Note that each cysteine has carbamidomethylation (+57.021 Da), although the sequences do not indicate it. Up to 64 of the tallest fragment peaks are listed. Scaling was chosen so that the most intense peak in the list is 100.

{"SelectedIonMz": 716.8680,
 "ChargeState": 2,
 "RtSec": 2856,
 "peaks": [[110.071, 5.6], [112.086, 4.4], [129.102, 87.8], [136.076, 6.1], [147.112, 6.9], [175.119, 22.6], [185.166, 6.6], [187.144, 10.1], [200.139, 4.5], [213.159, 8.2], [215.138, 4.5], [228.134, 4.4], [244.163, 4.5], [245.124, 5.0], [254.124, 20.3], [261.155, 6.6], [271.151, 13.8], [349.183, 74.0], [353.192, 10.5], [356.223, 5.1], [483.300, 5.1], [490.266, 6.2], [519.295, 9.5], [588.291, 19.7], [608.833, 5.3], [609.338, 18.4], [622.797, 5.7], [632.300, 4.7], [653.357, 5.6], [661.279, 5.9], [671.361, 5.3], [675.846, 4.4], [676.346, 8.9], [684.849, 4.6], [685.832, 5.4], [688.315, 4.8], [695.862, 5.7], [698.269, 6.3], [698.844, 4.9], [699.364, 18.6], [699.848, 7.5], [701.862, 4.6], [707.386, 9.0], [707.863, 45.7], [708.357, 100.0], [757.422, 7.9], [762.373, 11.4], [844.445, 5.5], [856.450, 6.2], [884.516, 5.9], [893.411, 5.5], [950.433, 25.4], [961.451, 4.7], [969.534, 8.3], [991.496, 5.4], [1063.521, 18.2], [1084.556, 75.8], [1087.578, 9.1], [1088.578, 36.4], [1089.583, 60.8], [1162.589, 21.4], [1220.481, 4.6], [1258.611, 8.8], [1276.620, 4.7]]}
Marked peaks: 175.119 -> y(1) | 349.183 -> y(3) | 762.373 -> y(8) | 893.411 -> y(9) | 950.433 -> y(10) | 1063.521 -> y(11) | 1162.589 -> y(12) | 271.151 -> b(2) | 483.300 -> b(4) | 671.361 -> b(6) | 856.450 -> b(9) | 969.534 -> b(10) | 1084.556 -> b(11) | 1258.611 -> b(13) | 245.124 -> y(2)-NH3 | 254.124 -> b(2)-NH3 | 353.192 -> b(3)-NH3 | 653.357 -> b(6)-H2O | 707.863 -> precursor-H2O^2+ | 708.357 -> precursor-NH3^2+ | 185.166 -> int(VI-CO) | 213.159 -> int(VI) | 112.086 -> Imm-R-NH3
Matches:
1) NRVIGMGGALDSSR (confidence 99%)
Share of listed intensity explained: 53%
Cleavages seen: 9 of 13
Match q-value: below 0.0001
Residues whose order the peaks leave open: N1-R2, G7-A9

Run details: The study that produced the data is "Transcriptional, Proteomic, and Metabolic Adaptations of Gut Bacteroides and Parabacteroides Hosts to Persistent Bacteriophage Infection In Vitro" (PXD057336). Proteolysis: trypsin. Run on Orbitrap Exploris 480, fragmented with HCD.